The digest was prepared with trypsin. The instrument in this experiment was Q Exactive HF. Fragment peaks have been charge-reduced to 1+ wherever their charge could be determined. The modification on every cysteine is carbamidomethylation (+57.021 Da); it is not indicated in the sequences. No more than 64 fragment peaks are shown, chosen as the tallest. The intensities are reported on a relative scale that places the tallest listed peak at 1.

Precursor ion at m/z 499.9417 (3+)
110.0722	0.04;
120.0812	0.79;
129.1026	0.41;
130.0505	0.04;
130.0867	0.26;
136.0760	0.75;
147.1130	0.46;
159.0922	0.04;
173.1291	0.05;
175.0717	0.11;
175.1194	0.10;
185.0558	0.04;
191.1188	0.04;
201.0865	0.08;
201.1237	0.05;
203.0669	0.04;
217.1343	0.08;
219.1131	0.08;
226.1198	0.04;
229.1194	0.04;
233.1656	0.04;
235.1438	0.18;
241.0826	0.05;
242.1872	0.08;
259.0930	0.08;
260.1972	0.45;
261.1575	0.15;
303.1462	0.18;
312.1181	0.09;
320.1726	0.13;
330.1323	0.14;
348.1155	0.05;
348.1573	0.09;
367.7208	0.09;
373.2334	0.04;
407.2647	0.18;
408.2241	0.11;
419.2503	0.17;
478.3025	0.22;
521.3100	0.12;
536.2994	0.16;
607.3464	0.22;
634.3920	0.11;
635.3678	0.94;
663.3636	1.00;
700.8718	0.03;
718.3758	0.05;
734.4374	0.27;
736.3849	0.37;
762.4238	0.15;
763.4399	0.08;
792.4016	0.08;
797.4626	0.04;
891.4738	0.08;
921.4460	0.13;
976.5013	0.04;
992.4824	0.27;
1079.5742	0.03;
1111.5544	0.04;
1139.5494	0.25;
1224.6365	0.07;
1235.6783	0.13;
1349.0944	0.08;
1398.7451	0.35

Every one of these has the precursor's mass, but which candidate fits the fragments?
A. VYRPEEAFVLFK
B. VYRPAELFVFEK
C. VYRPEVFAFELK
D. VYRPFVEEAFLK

Answer: D
How many b and y ions does each candidate match? 6 for A, 4 for B, 8 for C and 12 for D.

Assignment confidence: 0.99
Assignments:
mz,ion
147.1130,y1
260.1972,y2
407.2647,y3
478.3025,y4
607.3464,y5
736.3849,y6
1079.5742,y9
1235.6783,y10
1398.7451,y11
663.3636,b5
762.4238,b6
891.4738,b7
129.1026,y1-H2O
130.0867,y1-NH3
242.1872,y2-H2O
718.3758,y6-H2O
235.1438,a2
635.3678,a5
734.4374,a6
191.1188,internal AF-CO
201.0865,internal EA
201.1237,internal VE-CO
219.1131,internal AF
229.1194,internal VE
233.1656,internal FL-CO
241.0826,internal EE-H2O
259.0930,internal EE
261.1575,internal FL
312.1181,internal EEA-H2O
320.1726,internal YR
330.1323,internal EEA
348.1573,internal EAF
120.0812,imm(F)
136.0760,imm(Y)